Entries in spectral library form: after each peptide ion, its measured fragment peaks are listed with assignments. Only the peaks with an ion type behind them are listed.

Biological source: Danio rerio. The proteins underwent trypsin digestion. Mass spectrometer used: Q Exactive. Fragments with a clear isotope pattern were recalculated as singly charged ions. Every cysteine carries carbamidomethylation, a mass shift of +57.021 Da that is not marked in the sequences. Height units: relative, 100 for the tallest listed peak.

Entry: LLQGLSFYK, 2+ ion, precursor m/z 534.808
101.071	25	imm Q
120.081	71	imm F
129.102	30	y1-H2O
130.086	19	y1-NH3
136.076	61	imm Y
143.118	7	internal GL-CO
147.113	29	y1
158.092	4	internal QG-CO
171.113	5	internal GL
173.128	23	internal LS-CO
183.113	7	internal LS-H2O
186.088	5	internal QG
199.180	100	a2
201.124	13	internal LS
207.113	4	internal SF-CO
227.175	26	b2
235.107	8	internal SF
240.133	3	internal GLS-H2O
242.150	4	internal LQ
258.145	6	internal GLS
299.173	10	internal LQG
310.176	26	y2
311.140	3	internal FY
457.243	11	y3
544.278	20	y4
714.381	37	y6
824.430	26	y7-H2O
825.414	44	y7-NH3
842.440	24	y7
955.515	6	y8
Conf.: almost certain, 99%

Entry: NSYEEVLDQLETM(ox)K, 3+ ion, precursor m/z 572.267
101.071	25	imm Q
102.055	15	imm E
129.102	37	y1-H2O
130.086	12	y1-NH3
136.076	100	imm Y
147.113	39	y1
174.087	30	a2
184.072	6	b2-H2O
202.082	28	b2
230.150	11	y2-CH4SO
294.148	31	y2
328.187	8	internal VLD
331.197	15	y3-CH4SO
347.135	12	b3-H2O
357.175	13	internal LDQ
358.162	9	internal EEV
365.145	27	b3
374.187	14	y6-H2O^2+
395.197	54	y3
422.155	25	internal YEE
460.240	24	y4-CH4SO
494.185	19	b4
506.228	23	y4-H2O
521.226	8	internal YEEV
524.239	63	y4
595.237	7	a5
605.215	5	b5-H2O
606.206	9	b5-NH3
623.229	52	b5
637.321	51	y5
701.383	13	y6-CH4SO
704.287	14	b6-H2O
705.277	9	b6-NH3
722.299	33	b6
748.351	19	y6-NH3
765.376	14	y6
816.412	32	y7-CH4SO
880.405	38	y7
929.496	6	y8-CH4SO
993.491	16	y8
Conf.: almost certain, 99%

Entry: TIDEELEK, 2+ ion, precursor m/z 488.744
102.055	13	imm E
129.102	28	y1-H2O
130.086	16	y1-NH3
147.113	35	y1
187.144	100	a2
197.129	12	b2-H2O
215.139	30	b2
258.144	12	y2-H2O
276.157	8	y2
374.119	12	internal DEE
389.238	5	y3
518.281	4	y4
647.329	9	y5
762.350	45	y6
Conf.: almost certain, 99%